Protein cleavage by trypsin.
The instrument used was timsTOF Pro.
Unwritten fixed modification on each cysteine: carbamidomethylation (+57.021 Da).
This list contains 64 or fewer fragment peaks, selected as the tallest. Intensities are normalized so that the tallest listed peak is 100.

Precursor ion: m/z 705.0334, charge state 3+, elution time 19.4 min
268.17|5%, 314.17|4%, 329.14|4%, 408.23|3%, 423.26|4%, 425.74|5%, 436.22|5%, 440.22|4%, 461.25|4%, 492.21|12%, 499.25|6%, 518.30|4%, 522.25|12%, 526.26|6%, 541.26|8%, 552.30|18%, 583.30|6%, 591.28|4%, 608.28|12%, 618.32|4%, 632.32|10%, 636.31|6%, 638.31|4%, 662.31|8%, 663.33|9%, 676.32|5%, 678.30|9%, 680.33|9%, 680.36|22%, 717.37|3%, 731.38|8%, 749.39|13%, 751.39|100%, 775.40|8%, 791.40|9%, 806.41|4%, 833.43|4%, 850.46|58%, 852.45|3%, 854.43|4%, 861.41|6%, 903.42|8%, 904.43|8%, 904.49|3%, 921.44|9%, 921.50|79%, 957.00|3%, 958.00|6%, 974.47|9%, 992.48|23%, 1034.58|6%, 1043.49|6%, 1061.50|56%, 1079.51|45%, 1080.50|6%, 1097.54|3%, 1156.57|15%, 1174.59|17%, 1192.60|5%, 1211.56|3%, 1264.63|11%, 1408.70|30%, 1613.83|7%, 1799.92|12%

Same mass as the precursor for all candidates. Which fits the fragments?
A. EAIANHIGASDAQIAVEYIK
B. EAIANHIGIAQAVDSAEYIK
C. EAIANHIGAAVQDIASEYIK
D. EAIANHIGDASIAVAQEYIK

Answer: D
How many b and y ions does each candidate match? 11 for A, 9 for B, 10 for C and 22 for D.

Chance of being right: 99%
Fragment matches: y3 (423.26); y4 (552.30); y5 (680.36); y6 (751.39); y7 (850.46); y7++ (425.74); y8 (921.50); y8++ (461.25); y9 (1034.58); y17 (1799.92); y18++ (957.00); b3 (314.17); b5 (499.25); b6 (636.31); b7 (749.39); b8 (806.41); b9 (921.44); b10 (992.48); b11 (1079.51); b12 (1192.60); b13++ (632.32); b15++ (717.37); y5-NH3 (663.33); y7-NH3 (833.43); b7-H2O (731.38); b9-H2O (903.42); b10-H2O (974.47); b11-H2O (1061.50); b12-H2O (1174.59); int AQE (329.14); int AQEY (492.21); b9-H2O M+1 (904.43)